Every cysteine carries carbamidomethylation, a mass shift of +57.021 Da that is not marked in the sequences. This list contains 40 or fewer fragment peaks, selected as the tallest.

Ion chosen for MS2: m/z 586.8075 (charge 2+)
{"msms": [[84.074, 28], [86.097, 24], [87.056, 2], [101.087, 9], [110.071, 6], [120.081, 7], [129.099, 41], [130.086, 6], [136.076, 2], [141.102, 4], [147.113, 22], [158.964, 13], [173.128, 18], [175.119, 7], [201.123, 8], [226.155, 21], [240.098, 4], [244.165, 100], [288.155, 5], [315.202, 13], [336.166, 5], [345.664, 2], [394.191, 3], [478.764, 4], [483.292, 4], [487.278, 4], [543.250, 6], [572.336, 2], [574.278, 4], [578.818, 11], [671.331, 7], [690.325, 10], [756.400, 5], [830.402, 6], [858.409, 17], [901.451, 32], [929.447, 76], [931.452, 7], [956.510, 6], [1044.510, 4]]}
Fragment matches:
ion	m/z
y1	147.113
y2	244.165
y3	315.202
y5	483.292
b4	543.250
b5	690.325
b5²⁺	345.664
b6²⁺	394.191
b7	858.409
b8	929.447
y1-NH3	130.086
y2-H2O	226.155
b2-H2O	240.098
a8	901.451
Imm-F	120.081
Rank 1: [+42.0106]-SQERFPAAPK
Confidence: 99%
PTMs: acetylation on the N-terminus
Monoisotopic mass: 1171.5986 Da
Mass error: +1.6 ppm
Matched intensity: 58%
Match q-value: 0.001
Protein match: Interferon-inducible double-stranded RNA-dependent protein kinase activator A homolog A (prkra-a, Q7ZYA5)
Position in protein: 2-11
Observed mass: 1171.600 Da

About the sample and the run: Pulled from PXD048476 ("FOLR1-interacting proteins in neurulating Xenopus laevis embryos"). Sample source (organism): Xenopus laevis. Proteolysis was carried out with trypsin. The instrument used was Q Exactive.